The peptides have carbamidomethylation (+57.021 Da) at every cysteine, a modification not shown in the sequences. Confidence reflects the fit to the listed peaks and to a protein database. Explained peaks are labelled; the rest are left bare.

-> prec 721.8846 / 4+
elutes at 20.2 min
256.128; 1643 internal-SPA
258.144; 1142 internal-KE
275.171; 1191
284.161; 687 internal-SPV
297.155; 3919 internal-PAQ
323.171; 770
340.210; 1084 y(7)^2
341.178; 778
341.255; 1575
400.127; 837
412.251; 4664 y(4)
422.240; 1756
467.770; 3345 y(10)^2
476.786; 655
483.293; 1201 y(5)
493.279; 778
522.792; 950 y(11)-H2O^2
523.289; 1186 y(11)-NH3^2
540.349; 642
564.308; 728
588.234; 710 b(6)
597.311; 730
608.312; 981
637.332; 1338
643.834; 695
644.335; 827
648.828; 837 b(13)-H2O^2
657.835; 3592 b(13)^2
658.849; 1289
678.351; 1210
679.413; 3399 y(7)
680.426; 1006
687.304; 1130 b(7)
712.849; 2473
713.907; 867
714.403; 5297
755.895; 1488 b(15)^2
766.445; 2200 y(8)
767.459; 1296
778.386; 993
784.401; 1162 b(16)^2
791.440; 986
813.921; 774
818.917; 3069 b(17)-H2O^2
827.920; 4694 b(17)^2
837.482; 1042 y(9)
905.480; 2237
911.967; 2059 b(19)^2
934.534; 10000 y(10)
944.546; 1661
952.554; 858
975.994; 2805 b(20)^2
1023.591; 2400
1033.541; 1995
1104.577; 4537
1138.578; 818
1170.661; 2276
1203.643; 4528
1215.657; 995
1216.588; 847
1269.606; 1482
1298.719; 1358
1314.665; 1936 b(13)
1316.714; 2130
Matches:
- GGSRDDVKEGTLVPVGSPAQPASPVAPPAK | 0.90
Elemental formula: C125H206N36O42
Calculated mass: 2883.5090 Da
Precursor error: +0.1 ppm
Intensity explained: 51%
Bonds covered: 13 of 29
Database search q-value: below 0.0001
Protein match: non-specific serine/threonine protein kinase (pkn1, Q1D3L4)
Location: 393-422
Organism: Myxococcus xanthus
Observed mass: 2883.509 Da

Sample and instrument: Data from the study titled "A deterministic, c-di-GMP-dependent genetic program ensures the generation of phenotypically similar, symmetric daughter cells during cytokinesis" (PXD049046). Sample: Myxococcus xanthus. The peptides come from proteins digested with trypsin. These are HCD spectra acquired on Orbitrap Exploris 480.